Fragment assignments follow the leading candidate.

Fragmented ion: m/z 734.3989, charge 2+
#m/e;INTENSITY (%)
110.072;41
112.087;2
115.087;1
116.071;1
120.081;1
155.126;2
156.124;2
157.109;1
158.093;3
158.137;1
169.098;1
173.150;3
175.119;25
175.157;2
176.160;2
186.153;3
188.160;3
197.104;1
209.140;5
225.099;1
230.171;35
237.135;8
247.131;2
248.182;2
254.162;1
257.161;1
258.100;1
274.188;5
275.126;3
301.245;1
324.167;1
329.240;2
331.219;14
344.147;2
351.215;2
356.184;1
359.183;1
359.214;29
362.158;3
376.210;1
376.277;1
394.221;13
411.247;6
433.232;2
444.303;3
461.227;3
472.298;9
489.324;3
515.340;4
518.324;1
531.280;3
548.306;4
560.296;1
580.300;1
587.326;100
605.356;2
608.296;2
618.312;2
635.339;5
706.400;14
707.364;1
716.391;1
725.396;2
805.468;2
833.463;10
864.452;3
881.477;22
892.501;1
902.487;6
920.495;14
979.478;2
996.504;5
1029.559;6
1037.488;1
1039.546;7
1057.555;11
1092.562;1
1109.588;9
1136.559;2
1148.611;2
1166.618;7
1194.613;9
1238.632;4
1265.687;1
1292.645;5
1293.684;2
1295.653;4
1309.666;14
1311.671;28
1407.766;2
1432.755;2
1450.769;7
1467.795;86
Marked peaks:
y1	175.12
y2	274.19
y3	411.25
y4	548.31
y5	635.34
y7	881.48
y8	996.50
y9	1109.59
b1	359.21
b2	472.30
b3	587.33
b5	833.46
b6	920.50
b7	1057.56
b8	1194.61
b9	1293.68
y1-H2O	157.11
y1-NH3	158.09
y2-NH3	257.16
y3-NH3	394.22
y4-NH3	531.28
y5-NH3	618.31
y7-NH3	864.45
y8-NH3	979.48
y9-NH3	1092.56
b6-H2O	902.49
b7-H2O	1039.55
a1	331.22
a2	444.30
a5	805.47
a6	892.50
a7	1029.56
a8	1166.62
a9	1265.69
precursor-H2O^2	725.40
precursor	1467.80
internal-SH-CO	197.10
internal-HV-CO	209.14
internal-SH	225.10
internal-HV	237.14
internal-HH-CO	247.13
internal-HH	275.13
internal-VSH	324.17
internal-SHH-H2O	344.15
internal-SHH	362.16
internal-VSHH	461.23
H immonium	110.07
R-NH3 immonium	112.09
F immonium	120.08
whole tag	230.17
Ranking:
* (tmt)-ELDFVSHHVR	99%
Calculated mass: 1466.7833 Da | Error: -0.0 ppm | Share of listed intensity explained: 79% | Bonds covered: 8 of 9 | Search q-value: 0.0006 | From protein: Nucleobindin-1 (NUCB1, Q02818) | Location: 88-97 | Order taken from the database: F4-V5

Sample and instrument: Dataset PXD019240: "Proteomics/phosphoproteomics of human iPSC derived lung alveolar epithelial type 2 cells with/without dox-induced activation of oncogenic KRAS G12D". The sample under study is from Homo sapiens. Sample conditions: strain: iPSC line with NKX2-1 GFP and SFTPC tdTomato reporters; material: iPSC-derived alveolar epithelial type 2 cells; genotype: doxycycline-inducible KRAS G12D in AAVS1; extract: whole proteome; tmt mix: doxycycline vs vehicle. The protease used was trypsin. The experiment used Q Exactive HF-X as its mass spectrometer. Fragment m/z values are singly charged equivalents where a charge could be assigned, and as recorded otherwise.